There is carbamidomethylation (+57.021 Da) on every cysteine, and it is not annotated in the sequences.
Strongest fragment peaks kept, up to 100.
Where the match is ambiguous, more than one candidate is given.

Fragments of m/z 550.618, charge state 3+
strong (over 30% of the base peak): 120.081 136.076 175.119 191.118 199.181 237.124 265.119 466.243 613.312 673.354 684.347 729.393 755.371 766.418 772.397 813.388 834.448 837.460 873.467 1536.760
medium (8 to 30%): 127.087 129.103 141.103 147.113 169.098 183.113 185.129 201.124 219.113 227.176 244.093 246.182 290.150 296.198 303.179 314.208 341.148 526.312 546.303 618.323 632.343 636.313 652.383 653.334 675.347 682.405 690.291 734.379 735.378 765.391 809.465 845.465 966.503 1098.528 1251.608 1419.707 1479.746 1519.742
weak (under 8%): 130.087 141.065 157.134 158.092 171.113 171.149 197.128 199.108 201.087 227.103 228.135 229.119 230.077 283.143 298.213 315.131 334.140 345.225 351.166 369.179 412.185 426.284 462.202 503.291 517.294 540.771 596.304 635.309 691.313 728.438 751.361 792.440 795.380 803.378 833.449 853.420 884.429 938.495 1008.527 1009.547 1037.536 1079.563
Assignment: LGVRPENAEAFYQR
How sure: 0.99
Formula: C73H112N22O22 | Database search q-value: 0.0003 | Measured neutral mass: 1648.832 Da | Order not fixed by the main ion series: V3-R4, P5-E6
Fragment annotation:
Imm-F: 120.081
Imm-Y: 136.076
y1-NH3: 158.092
b2: 171.113
y1: 175.119
y2: 303.179
ENA internal: 315.131
PEN internal: 341.148
PENA internal: 412.185
b4: 426.284
y3: 466.243
y4: 613.312
b6: 652.383
y5: 684.347
b7: 766.418
y6-H2O: 795.380
a8: 809.465
y6: 813.388
b8: 837.460
y7: 884.429
b9: 966.503
a10: 1009.547
b10: 1037.536
y12: 1479.746
y13-NH3: 1519.742
y13: 1536.760

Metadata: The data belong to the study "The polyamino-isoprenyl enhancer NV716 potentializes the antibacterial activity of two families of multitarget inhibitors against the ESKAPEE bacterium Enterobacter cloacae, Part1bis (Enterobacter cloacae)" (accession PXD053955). Taxonomy: Enterobacter cloacae. Conditions of this sample: strain: ATCC 23355; material: cell lysate; extract: streptavidin enrichment of click-labelled proteins. For digestion, trypsin was used. For these measurements the instrument was Q Exactive Plus. Note that fragments of known charge are reported as if singly charged.